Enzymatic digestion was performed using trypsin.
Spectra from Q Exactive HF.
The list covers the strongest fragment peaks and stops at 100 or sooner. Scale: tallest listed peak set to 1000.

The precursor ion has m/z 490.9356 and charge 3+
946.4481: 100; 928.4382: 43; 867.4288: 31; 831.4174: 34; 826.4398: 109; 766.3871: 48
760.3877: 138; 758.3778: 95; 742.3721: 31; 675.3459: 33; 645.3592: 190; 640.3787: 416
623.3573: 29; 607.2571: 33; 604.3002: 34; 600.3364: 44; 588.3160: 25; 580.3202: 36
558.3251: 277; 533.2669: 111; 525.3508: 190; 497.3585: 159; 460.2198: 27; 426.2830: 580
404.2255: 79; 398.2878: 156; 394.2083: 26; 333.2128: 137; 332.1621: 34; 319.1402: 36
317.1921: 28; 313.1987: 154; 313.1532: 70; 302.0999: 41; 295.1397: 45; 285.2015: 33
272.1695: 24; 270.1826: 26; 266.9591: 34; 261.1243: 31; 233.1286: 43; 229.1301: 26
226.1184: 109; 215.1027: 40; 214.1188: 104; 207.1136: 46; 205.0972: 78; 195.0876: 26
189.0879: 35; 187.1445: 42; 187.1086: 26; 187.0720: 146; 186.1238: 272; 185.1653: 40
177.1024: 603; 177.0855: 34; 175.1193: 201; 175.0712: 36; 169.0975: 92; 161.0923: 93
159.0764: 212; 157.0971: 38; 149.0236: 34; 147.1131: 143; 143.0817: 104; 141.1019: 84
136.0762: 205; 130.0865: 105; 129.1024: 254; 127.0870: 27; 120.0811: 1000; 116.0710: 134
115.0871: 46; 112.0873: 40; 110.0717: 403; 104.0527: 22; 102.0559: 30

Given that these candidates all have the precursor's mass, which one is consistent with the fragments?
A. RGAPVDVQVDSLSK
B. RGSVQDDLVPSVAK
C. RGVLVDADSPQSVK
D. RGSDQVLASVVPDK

C (RGVLVDADSPQSVK). Matched b and y ion counts: 1 for A, 1 for B, 12 for C and 1 for D.

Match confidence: 99%
Labelled peaks: [(426.2830, "b4+"), (640.3787, "b6+"), (558.3251, "y5+"), (129.1024, "y1-H2O+"), (525.3508, "b5+"), (645.3592, "y6+"), (497.3585, "a5+"), (398.2878, "a4+"), (313.1987, "b3+"), (147.1131, "y1+"), (760.3877, "y7+"), (333.2128, "y3+"), (826.4398, "b8+"), (130.0865, "y1-NH3+"), (946.4481, "y9+"), (313.1532, "int. SPQ"), (295.1397, "int. SPQ-H2O"), (928.4382, "y9-H2O+"), (302.0999, "int. DAD"), (112.0873, "imm. R-NH3"), (831.4174, "y8+"), (285.2015, "a3+"), (742.3721, "y7-H2O+"), (623.3573, "b6-NH3+"), (270.1826, "int. GVL")]